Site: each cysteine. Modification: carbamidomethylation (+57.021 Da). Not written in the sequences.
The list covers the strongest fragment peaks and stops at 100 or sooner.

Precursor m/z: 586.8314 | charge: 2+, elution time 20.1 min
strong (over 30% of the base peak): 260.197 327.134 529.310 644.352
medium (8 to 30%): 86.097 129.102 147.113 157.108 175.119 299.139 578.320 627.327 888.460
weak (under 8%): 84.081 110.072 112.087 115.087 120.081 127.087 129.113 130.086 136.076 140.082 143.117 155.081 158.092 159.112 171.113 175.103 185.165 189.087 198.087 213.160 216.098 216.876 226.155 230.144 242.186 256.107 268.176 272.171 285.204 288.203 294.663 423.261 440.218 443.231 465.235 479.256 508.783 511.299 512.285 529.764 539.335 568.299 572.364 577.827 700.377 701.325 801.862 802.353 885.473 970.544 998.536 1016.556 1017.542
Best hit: RKPFDPSGIR
Reliability: 99%
Chemical formula: C52H85N17O14
Theoretical neutral mass: 1171.6462 Da
Bond coverage: 5 of 9
Protein match: Serine hydroxymethyltransferase (glyA, Q0RRM8)
Residues: 353-362
Matched peaks: {"84.081": "imm(K-17)", "86.097": "imm(L/I)", "112.087": "imm(R-17)", "120.081": "imm(F)", "129.113": "a1", "143.117": "internal-GI-28", "157.108": "y1-18", "158.092": "y1-17", "171.113": "internal-GI", "175.119": "y1", "226.155": "internal-KP", "268.176": "b2-17", "285.204": "b2", "288.203": "y2", "443.231": "b8^2", "508.783": "y9^2", "511.299": "y5-18", "512.285": "y5-17", "529.310": "y5", "577.827": "prec-18^2", "578.320": "prec-17^2", "627.327": "b5-17", "644.352": "b5", "888.460": "y8", "970.544": "a9", "998.536": "b9", "1016.556": "y9"}

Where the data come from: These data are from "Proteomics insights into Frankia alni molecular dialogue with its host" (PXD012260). Species: Frankia alni ACN14a. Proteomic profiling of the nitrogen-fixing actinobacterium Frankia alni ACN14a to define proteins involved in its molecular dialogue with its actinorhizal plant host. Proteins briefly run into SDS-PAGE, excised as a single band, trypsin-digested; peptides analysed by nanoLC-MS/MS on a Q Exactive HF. Recorded for this sample: strain: ACN14a. The protease used was trypsin.